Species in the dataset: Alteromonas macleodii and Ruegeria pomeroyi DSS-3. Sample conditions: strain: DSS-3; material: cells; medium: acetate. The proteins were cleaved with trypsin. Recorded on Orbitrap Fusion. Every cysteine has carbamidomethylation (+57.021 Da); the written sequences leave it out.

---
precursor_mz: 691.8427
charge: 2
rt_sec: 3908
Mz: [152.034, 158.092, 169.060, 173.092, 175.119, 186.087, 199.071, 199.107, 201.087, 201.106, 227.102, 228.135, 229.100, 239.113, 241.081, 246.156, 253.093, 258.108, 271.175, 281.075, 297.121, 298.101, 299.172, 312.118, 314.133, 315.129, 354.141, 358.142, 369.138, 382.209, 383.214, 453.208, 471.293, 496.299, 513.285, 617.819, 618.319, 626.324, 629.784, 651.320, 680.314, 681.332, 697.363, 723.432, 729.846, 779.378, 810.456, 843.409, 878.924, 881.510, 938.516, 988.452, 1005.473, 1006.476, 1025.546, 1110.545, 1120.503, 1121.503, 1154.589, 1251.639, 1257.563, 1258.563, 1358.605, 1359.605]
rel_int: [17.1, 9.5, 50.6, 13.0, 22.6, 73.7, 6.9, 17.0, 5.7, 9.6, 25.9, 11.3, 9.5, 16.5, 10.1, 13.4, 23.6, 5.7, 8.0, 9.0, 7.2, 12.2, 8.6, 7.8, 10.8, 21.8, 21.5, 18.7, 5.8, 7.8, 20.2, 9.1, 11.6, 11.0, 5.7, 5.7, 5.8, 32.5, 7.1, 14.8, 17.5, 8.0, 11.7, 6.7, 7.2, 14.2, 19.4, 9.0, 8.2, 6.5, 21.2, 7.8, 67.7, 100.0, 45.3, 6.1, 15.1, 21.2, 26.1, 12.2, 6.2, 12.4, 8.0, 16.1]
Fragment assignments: 158.092 = y1-NH3, 175.119 = y1, 201.106 = a2, 229.100 = b2, 246.156 = y2, 314.133 = int PES, 358.142 = b3, 383.214 = y3, 496.299 = y4, 626.324 = y12++, 723.432 = y6, 810.456 = y7, 938.516 = y9, 1025.546 = y10, 1120.503 = b11-NH3, 1154.589 = y11, 1251.639 = y12
Suggested sequence: MPESGASNLLHAR, 99%
Molecular formula: C57H95N19O19S
Precursor mass error: -4.6 ppm
Intensity explained: 28%
Taxon: Ruegeria pomeroyi
Residues whose order the peaks leave open: G5-A6, N8-L9
Another precursor seems to contribute: GQEAGGIVTHDPEQGFNSAR (3+), giving 186.087 = b2, 315.129 = b3, 651.320 = y6, 779.378 = y7, 1005.473 = y9, 1257.563 = y11, 1358.605 = y12